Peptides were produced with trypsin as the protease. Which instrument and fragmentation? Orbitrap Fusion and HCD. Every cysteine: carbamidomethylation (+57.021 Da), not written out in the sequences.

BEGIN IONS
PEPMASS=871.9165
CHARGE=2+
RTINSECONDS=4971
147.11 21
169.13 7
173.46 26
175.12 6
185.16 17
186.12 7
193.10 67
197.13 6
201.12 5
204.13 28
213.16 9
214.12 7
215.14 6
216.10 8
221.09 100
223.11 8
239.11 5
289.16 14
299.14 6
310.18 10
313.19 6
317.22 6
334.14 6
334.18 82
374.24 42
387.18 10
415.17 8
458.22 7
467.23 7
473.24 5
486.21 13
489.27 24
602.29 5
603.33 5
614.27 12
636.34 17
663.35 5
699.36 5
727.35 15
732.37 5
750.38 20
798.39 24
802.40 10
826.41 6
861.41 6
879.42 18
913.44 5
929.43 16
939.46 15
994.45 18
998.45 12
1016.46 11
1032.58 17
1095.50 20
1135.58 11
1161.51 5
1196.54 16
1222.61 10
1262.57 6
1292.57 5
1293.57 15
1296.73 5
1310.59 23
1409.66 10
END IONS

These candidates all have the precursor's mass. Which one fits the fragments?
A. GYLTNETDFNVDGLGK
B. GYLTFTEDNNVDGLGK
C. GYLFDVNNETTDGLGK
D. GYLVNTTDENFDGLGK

(D)
Ion types: b and y; matched: 8 for A, 8 for B, 9 for C and 15 for D.

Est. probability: 0.99
Peaks accounted for:
* 147.11 = y(1)
* 185.16 = internal LV-CO
* 186.12 = y(2)-H2O
* 193.10 = a(2)
* 204.13 = y(2)
* 213.16 = internal LV
* 214.12 = internal VN
* 216.10 = internal NT
* 221.09 = b(2)
* 317.22 = y(3)
* 334.18 = b(3)
* 374.24 = y(4)
* 489.27 = y(5)
* 636.34 = y(6)
* 750.38 = y(7)
* 861.41 = y(8)-H2O
* 879.42 = y(8)
* 994.45 = y(9)
* 1095.50 = y(10)
* 1196.54 = y(11)
* 1292.57 = y(12)-H2O
* 1293.57 = y(12)-NH3
* 1310.59 = y(12)
* 1409.66 = y(13)
Probably mixed in: YGGHAQLAMSYTISPVHTVEYYK/3 at m/z 872.43, with y(2) 310.18, b(4) 415.17, y(3) 473.24, b(5) 486.21, b(6) 614.27, b(7) 727.35, b(8) 798.39, y(6) 802.40, b(9) 929.43, y(7) 939.46, b(10) 1016.46, y(9) 1135.58, y(10) 1222.61